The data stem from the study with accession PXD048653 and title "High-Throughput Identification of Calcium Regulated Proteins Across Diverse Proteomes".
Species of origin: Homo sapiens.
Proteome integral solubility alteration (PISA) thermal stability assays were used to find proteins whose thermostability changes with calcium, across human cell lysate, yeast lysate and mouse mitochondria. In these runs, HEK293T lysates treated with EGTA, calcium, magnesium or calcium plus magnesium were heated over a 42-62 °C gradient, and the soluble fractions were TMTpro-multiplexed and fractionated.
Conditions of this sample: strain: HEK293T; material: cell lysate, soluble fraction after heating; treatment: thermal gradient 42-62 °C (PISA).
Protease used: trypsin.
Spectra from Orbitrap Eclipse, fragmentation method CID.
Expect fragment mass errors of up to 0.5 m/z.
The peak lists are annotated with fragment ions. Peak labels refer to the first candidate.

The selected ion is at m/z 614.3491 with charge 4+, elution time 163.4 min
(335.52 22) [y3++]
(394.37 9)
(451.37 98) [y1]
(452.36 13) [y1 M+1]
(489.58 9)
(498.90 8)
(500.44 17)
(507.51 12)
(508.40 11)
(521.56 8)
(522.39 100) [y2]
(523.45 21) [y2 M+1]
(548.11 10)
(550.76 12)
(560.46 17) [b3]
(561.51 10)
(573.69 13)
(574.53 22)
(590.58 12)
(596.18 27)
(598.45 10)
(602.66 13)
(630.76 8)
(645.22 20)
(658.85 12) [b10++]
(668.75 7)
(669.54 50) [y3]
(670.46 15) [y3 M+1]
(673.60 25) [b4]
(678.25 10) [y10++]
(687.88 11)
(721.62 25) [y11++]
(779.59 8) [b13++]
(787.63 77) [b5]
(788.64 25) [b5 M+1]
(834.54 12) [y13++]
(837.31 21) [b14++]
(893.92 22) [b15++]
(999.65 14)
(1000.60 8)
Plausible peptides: {"[TMTpro]-LAALNPESN[Deamidated]TAGLDIFAK[TMTpro]": 0.90}
Modifications: a TMTpro tag on the N-terminus, deamidation on N9 and a TMTpro tag on K18; Theoretical neutral mass: 2453.3663 Da; Bonds covered: 11 of 17; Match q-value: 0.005; Species: Homo sapiens; Precursor neutral mass: 2453.367 Da; Order not shown by the fragments: L1-A3, P6-E7, N9-T10, A11-L13